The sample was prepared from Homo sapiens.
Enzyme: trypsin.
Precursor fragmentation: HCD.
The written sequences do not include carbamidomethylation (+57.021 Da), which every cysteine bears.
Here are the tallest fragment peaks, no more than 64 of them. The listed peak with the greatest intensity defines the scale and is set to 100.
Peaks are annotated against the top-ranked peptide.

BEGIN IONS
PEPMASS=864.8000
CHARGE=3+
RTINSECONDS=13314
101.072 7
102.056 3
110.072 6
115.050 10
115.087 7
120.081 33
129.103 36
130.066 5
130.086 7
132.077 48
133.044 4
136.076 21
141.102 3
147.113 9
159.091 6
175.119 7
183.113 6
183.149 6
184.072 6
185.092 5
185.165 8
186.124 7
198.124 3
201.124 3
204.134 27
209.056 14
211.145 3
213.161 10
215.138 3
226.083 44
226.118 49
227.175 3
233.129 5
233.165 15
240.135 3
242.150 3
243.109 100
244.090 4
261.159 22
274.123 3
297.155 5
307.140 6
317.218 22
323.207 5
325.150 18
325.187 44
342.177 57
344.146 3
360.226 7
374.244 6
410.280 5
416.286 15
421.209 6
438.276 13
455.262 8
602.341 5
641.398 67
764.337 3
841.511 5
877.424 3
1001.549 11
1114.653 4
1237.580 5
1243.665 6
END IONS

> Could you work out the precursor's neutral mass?
It is 2591.378 Da, since (m/z − 1.00728) × 3 gives that value.

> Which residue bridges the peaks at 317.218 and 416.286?
Difference 99.068, in line with valine (V) (residue mass 99.068).

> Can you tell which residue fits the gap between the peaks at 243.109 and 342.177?
The interval measures 99.068 and matches valine (V), residue mass 99.068.

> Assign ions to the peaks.
- y1 +K, 147.113
- y2 +G, 204.134
- y3 +I, 317.218
- y4 +V, 416.286
- y6 +PQ, 641.398
- y8 +SI, 841.511
- y9 +C, 1001.549
- y11 +EI, 1243.665
- b2 +NQ, 243.109
- b3 +V, 342.177
- b4 +L, 455.262
- y1-H2O, 129.103
- y1-NH3, 130.086
- y2-H2O, 186.124
- b2-NH3, 226.083
- b3-NH3, 325.150
- internal SI-H2O, 183.113
- internal IP-CO, 183.149
- internal VL-CO, 185.165
- internal PQ-CO, 198.124
- internal SI, 201.124
- internal IP, 211.145
- internal VL, 213.161
- internal PQ, 226.118
- internal LL, 227.175
- internal LF-CO, 233.165
- internal LF, 261.159
- internal IC, 274.123
- internal PQV, 325.187
- internal LDD, 344.146
- internal VLF, 360.226
- internal LFL, 374.244
- internal YKE, 421.209
- imm Q, 101.072
- imm E, 102.056
- imm F, 120.081
- imm C(cam), 133.044
- imm Y, 136.076

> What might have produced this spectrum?
  NQVLFLLDDYKEICSIPQVIGK, probability 0.99

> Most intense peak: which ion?
m/z 243.109 is assigned as b2, that is, the first 2 residues (NQ), charge 1+.

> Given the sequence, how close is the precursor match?
With a calculated m/z of 864.7962, the error comes to +4.3 ppm.

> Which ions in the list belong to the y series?
y1, y2, y3, y4, y6, y8, y9 and y11.